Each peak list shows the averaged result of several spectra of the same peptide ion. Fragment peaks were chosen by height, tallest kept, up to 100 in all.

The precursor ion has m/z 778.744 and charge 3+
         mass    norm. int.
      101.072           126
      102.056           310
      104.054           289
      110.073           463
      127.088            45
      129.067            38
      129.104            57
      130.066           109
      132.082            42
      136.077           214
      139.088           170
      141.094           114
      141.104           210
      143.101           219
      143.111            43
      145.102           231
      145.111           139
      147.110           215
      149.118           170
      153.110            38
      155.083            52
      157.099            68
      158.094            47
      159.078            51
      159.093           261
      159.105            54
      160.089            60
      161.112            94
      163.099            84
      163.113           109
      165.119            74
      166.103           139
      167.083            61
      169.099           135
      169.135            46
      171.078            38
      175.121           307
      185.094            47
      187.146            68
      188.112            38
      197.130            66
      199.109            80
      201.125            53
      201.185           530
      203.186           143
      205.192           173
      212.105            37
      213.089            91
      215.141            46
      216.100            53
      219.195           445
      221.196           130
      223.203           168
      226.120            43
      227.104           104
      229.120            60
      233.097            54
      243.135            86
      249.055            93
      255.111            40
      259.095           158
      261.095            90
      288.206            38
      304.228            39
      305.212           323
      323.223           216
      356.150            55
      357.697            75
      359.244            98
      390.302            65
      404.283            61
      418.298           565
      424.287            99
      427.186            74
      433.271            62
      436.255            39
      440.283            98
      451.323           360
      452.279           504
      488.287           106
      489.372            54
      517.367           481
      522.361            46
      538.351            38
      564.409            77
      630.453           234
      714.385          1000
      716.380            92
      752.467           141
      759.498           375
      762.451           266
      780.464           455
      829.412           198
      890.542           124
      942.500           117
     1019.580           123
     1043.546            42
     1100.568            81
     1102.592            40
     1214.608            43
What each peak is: 175.121 = y1 +R; 288.206 = y2 +I; 359.244 = y3 +A; 488.287 = y4 +E; 714.385 = y6 +PE; 357.697 = y6(2+); 829.412 = y7 +D; 942.500 = y8 +I; 1043.546 = y9 +T; 1100.568 = y10 +G; 1214.608 = y11 +N; 418.298 = b1 +[+304.2054]-L; 517.367 = b2 +V; 630.453 = b3 +I; 759.498 = b4 +E; 890.542 = b5 +M; 1019.580 = b6 +E; 158.094 = y1-17; 390.302 = a1; 489.372 = a2; 356.150 = int. PEE; 427.186 = int. PEEA; 102.056 = imm. E; 104.054 = imm. M; 305.212 = tag ion
First choice: [+304.2054]-LVIEMETNGTIDPEEAIR, firm
PTMs: an iTRAQ 8-plex tag on the N-terminus
Elemental formula: C93[13C]7H168N25[15N]O35S
Calculated mass: 2333.2091 Da
Matched intensity: 35%
Bonds covered: 16 of 17
Protein match: DNA-directed RNA polymerase subunit alpha (rpoA, P0A7Z4)
Location: 201-218
Protein's organism: Escherichia coli
Residues the ladder does not order: P13-E14

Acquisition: This one is from Escherichia coli. Fragmentation by HCD.